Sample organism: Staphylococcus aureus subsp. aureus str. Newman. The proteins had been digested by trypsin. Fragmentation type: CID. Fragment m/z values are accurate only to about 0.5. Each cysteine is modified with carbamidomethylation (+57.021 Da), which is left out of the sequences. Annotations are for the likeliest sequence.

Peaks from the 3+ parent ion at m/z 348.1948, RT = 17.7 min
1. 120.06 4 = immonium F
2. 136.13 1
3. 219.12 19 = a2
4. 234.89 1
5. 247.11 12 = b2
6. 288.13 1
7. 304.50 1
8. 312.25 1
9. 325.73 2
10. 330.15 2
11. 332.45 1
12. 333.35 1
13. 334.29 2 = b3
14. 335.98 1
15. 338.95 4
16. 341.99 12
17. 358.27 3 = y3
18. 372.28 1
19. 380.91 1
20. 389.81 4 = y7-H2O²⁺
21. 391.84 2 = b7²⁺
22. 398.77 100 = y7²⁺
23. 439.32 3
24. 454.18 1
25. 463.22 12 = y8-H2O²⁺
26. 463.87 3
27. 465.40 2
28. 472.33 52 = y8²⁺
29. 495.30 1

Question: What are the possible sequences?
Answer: VFSTLHPNK
How sure: near certain, 99%

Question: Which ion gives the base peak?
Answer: Ion: y7²⁺. m/z: 398.77. Corresponds to the last 7 residues (STLHPNK), charge 2+.